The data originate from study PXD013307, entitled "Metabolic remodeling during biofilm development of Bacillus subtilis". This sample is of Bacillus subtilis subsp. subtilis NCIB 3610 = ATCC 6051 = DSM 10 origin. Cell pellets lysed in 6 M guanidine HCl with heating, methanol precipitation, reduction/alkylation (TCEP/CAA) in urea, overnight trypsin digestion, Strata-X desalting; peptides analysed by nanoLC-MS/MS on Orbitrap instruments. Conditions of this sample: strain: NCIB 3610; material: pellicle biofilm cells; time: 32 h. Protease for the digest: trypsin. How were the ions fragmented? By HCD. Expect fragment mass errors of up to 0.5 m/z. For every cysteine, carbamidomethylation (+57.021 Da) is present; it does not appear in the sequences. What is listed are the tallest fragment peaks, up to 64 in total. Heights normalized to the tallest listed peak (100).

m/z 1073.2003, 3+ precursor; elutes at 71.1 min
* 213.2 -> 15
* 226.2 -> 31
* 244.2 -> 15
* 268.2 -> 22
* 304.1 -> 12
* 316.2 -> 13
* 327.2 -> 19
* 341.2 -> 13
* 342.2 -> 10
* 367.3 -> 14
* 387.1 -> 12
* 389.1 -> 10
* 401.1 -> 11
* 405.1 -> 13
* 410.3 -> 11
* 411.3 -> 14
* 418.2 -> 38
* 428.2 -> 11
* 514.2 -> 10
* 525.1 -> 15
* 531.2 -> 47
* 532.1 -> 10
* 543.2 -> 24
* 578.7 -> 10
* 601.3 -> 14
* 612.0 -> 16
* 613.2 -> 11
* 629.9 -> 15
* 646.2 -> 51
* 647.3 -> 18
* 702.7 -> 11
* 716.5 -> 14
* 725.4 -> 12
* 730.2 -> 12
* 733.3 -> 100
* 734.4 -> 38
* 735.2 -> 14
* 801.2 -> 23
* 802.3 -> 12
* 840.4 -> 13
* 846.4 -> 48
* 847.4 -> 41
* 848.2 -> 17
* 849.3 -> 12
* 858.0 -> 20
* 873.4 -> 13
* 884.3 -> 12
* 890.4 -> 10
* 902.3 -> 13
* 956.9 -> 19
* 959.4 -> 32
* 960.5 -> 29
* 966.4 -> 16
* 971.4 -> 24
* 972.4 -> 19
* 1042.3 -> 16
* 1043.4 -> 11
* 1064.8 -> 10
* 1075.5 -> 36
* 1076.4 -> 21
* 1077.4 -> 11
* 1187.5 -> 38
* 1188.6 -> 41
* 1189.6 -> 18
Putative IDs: {"VLLCDEATSALDPQTTDSILDLLSDINER": 0.99}
Modified residues: only the fixed ones | Mass error: +2.6 ppm | Intensity explained: 41% | Source protein: Methionine import ATP-binding protein MetN (metN, O32169) | Protein positions: 161-189 | Taxon: Bacillus subtilis | Precursor neutral mass: 3216.579 Da | Residues the ladder does not order: V1-L2, L3-D5, S9-I19, L20-L22, E28-R29
Fragment ions:
733.3 y6
646.2 y5
846.4 y7
531.2 y4
1187.5 y10
734.4 y6 iso1
418.2 y3
959.4 y8 or b18 2+
801.2 b7
647.3 y5 iso1
213.2 b2
367.3 y6 2+
601.3 b5
902.3 b8
730.2 b6
304.1 y2
401.1 y3-NH3 or b7 2+
532.1 y4 iso1